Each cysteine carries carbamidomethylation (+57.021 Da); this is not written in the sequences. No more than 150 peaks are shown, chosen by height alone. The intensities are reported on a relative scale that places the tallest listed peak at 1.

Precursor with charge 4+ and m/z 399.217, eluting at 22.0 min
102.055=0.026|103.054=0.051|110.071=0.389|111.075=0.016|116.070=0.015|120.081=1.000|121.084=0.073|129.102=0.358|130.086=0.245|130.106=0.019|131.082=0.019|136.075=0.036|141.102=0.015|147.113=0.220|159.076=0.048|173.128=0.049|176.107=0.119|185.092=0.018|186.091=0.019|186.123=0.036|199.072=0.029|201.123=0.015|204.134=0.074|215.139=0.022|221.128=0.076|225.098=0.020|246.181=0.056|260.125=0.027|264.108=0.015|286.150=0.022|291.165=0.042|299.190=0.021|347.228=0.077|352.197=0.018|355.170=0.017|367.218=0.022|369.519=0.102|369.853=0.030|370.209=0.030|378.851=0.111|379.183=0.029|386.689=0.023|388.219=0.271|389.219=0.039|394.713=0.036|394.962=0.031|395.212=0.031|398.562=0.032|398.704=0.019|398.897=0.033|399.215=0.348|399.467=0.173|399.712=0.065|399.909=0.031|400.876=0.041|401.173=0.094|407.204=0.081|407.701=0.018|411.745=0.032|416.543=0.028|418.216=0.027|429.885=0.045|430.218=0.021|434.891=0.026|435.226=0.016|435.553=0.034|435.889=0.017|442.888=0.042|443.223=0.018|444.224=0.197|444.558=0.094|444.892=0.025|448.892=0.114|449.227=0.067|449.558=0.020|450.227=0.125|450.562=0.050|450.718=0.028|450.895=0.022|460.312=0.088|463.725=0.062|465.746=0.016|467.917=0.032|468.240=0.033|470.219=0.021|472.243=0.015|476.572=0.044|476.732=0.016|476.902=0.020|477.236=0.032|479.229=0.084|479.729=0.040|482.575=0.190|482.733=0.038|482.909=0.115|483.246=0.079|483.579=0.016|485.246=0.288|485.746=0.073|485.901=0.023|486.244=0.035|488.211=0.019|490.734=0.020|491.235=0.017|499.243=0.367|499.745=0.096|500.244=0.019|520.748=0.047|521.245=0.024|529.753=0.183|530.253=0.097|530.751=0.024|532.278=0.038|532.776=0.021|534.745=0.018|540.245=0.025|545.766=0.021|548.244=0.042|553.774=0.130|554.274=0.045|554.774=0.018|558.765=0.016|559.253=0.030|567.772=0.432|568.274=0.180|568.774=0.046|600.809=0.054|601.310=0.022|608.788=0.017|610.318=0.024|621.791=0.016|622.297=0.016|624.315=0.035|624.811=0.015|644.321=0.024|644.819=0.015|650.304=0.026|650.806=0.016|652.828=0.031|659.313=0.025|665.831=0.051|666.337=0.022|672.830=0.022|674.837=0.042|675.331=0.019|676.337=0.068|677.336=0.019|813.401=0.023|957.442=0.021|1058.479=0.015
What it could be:
1) REDSQRPGAHLTVK - 99%
Molecular formula: C66H112N24O22
Explained intensity: 41%
Cleavages seen: 10 of 13
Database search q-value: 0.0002
Observed mass: 1592.839 Da
Residues the ladder does not order: R1-E2, Q5-R6, P7-G8
Matched peaks:
  102.055 imm. E
  110.071 imm. H
  111.075 imm. H isotope
  129.102 y1-H2O
  130.086 y1-NH3
  130.106 y1-H2O isotope
  147.113 y1
  246.181 y2
  286.150 b2
  299.190 y5(2+)
  347.228 y3
  352.197 int HLT
  378.851 b10(3+)
  379.183 b10(3+) isotope
  386.689 b6(2+)
  394.713 precursor-H2O(4+)
  394.962 precursor-NH3(4+)
  395.212 precursor-NH3(4+) isotope
  399.215 precursor(4+)
  399.467 precursor(4+) isotope
  401.173 b3
  411.745 y8(2+)
  416.543 b11(3+)
  450.227 b12(3+)
  450.562 b12(3+) isotope
  450.895 b12(3+) 2nd isotope
  460.312 y4
  463.725 b8(2+)
  488.211 b4
  490.734 b9-NH3(2+)
  491.235 b9-NH3(2+) isotope
  499.243 b9(2+)
  499.745 b9(2+) isotope
  500.244 b9(2+) 2nd isotope
  558.765 b10-H2O(2+)
  567.772 b10(2+)
  568.274 b10(2+) isotope
  568.774 b10(2+) 2nd isotope
  624.315 b11(2+)
  624.811 b11(2+) isotope
  665.831 b12-H2O(2+)
  666.337 b12-H2O(2+) isotope
  674.837 b12(2+)

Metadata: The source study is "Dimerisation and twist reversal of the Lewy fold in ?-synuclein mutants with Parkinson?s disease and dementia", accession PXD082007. This sample is of Homo sapiens origin. Recorded for this sample: material: brain; extract: sarkosyl-insoluble fraction; method: label-free LC-MS/MS, Q Exactive Plus. The protein sample was treated with trypsin for digestion. Which fragmentation method? HCD.